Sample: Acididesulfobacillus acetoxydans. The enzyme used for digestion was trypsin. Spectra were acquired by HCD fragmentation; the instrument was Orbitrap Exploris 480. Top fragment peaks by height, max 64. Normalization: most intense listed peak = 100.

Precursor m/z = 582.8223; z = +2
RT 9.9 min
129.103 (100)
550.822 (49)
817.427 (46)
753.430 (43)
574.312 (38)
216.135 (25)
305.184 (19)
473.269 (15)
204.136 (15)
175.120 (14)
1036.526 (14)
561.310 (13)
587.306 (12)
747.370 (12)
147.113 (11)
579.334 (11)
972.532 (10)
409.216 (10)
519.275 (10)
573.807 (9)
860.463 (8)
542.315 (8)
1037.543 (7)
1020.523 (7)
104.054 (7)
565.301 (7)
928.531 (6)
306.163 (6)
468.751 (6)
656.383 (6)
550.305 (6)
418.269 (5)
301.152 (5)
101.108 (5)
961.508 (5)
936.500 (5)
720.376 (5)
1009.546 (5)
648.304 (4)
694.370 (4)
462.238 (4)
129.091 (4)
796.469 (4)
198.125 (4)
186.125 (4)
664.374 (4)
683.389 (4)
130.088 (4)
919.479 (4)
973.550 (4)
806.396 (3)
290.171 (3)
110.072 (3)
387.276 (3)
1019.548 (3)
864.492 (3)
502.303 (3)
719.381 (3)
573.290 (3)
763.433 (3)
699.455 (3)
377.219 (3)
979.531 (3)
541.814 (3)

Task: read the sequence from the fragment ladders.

Precursor record: m/z 582.8223 | charge 2+ | neutral mass 1163.630 Da.

y ladder, read from the C-terminal end, beginning with water plus a proton (19.018):
y1 147.113: +128.095 = K
y2 204.136: +57.023 = G
y3 305.184: +101.048 = T
y4 418.269: +113.085 = L/I
y6 664.374: +246.105 = a mass that would fit M(+15.99) + V
y8 864.492: +200.118 = a mass that would fit L/I + S, or T + V
End of the y ladder to MH+: 300.15 = residues left unassigned

We read the b series from the N-terminus, starting from a proton (1.007):
b2 186.125: +185.118 = a mass that would fit G + K
b3 301.152: +115.027 = D
b? 648.304: +347.152 = residues left unassigned
b? 747.370: +99.066 = V
b? 860.463: +113.093 = L/I
b? 961.508: +101.045 = T
From the last b ion to the whole peptide (MH+, less water): 185.12 = a mass that would fit G + K

Across the two ladders, b 648.304 to the complement of y 664.374: 147.03 = M(+15.99)

Combined: <185.118>D<200.118>M[+15.9949]VLTGK. These steps give only the mass of each gap. Read L as L or I.

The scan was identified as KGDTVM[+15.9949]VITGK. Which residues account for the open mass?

- KG: calculated 185.116, observed 185.118
- TV: calculated 200.116, observed 200.118
Its calculated mass is 1163.622 Da, and the precursor gives 1163.630.

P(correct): 99%
Interpreted peaks: a1 (101.108), imm(M) (104.054), y1-H2O (129.103), y1-NH3 (130.088), y1 (147.113), b2 (186.125), y2 (204.136), b3 (301.152), y3 (305.184), y4 (418.269), precursor-CH4SO²⁺ (550.822), precursor-NH3²⁺ (574.312), b6 (648.304), y6 (664.374), a7 (719.381), b7 (747.370), b8 (860.463), y8 (864.492), b9 (961.508)